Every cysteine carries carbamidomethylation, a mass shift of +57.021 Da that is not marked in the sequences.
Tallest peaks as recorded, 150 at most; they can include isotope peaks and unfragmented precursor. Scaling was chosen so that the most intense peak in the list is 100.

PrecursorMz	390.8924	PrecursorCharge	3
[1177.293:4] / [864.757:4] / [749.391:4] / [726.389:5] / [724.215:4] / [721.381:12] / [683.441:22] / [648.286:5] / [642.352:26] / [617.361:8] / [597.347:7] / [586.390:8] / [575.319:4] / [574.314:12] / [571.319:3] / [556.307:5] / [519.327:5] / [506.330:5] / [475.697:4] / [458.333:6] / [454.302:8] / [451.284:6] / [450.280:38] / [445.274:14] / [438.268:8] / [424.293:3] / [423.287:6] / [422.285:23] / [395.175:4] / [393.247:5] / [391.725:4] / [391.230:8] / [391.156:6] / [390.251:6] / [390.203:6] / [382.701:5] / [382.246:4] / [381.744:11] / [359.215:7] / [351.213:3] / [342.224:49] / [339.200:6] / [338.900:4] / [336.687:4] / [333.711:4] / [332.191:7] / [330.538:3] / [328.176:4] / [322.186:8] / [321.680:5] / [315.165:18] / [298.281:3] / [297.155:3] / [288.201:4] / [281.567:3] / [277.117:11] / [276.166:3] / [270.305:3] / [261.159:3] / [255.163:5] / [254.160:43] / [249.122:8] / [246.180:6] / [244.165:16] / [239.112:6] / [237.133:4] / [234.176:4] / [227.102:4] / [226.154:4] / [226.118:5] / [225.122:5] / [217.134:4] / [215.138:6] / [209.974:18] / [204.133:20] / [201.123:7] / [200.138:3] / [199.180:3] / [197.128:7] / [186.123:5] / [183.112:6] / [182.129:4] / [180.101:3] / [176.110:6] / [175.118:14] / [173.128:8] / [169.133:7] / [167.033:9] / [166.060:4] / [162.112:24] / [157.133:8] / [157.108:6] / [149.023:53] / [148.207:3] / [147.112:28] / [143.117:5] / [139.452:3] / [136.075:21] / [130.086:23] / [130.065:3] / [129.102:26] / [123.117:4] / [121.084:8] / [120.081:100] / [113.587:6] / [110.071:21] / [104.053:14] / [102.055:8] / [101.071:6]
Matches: {"RPPVFELQGK": "99%"}
Monoisotopic mass: 1169.6557 Da
Cleavages seen: 8 of 9
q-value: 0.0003
Protein: Adenylyl cyclase-associated protein (LOC116292297, A0A6P8HGA7)
Protein positions: 306-315
Neutral mass: 1169.655 Da
Residues whose order the peaks leave open: R1-P2
Marked peaks: imm F (120.081) | b2 (254.160) | b4 (450.280) | y1 (147.112) | y1-H2O (129.102) | a4 (422.285) | y1-NH3 (130.086) | y2 (204.133) | y3-NH3 (315.165) | y4 (445.274) | y6 (721.381) | y5 (574.314) | imm F 13C (121.084) | imm E (102.055) | b5 (597.347) | y3 (332.191) | b3++ (176.110) | imm Q (101.071) | internal FEL (390.203) | b4 13C (451.284) | a4 13C (423.287) | b2 13C (255.163) | b6 (726.389) | y5-H2O (556.307) | y2-H2O (186.123) | y5 13C (575.319) | b2-NH3 (237.133) | a4 13C2 (424.293) | b3 (351.213)

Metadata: organism=Actinia fragacea. Protein digestion was performed with trypsin. Recorded on Q Exactive HF.